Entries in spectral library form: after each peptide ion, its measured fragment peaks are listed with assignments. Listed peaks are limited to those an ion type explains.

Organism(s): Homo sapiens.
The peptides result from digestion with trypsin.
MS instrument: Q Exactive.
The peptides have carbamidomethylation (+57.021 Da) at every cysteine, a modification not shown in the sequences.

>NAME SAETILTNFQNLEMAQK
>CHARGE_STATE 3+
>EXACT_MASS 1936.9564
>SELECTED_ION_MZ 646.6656
MZ  RA  Annotation
147.114  60  y1
159.078  100  b2
275.176  48  y2
288.123  69  b3
346.210  59  y3
371.159  74  b4-H2O
477.255  72  y4
606.302  81  y5
719.378  67  y6
833.429  89  y7
//
Estimated probability: 99%